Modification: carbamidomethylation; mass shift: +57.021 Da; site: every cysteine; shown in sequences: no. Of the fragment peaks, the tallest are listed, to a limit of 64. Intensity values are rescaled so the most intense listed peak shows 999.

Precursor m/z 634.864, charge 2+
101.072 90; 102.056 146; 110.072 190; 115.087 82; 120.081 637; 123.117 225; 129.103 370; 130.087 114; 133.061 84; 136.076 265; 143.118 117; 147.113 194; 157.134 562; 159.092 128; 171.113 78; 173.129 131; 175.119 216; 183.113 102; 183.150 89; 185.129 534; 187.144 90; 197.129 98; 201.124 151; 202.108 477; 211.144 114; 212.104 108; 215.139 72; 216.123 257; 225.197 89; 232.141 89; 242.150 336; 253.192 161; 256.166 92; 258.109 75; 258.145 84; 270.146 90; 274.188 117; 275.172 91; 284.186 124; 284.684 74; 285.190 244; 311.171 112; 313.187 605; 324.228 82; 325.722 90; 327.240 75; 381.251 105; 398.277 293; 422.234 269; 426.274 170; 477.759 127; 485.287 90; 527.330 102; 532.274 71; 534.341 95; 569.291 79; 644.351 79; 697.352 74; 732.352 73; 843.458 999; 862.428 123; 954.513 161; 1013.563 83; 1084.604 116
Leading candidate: ALAGLPLTEQQK [99%]
Mods: none
Calculated monoisotopic mass: 1267.7136 Da
Source protein: Uncharacterized protein (Esi_0268_0026, D7FU85)
Residues: 9-20
Stretches of unproven order: A1-L2, P6-T8, E9-Q10
Peak labels: 101.072 imm. Q, 102.056 imm. E, 129.103 y1-H2O, 130.087 y1-NH3, 147.113 y1, 157.134 a2, 185.129 b2, 242.150 int LAG, 256.166 b3, 258.145 y2-NH3, 275.172 y2, 285.190 a4, 313.187 b4, 324.228 int LPL, 381.251 int GLPL, 398.277 a5, 422.234 y7^2, 426.274 b5, 532.274 y4, 569.291 int PLTEQ, 697.352 int PLTEQQ, 843.458 y7, 1013.563 y9, 1084.604 y10

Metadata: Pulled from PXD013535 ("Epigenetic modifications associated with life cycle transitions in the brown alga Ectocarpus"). The sample was prepared from Ectocarpus siliculosus. Sample conditions: strain: Ec32; material: histones from isolated nuclei; extract: acid-extracted histones, SDS-PAGE gel band, protease digest. The proteins were cleaved with trypsin. The fragmentation method was HCD, and the measurements were made on Q Exactive HF-X.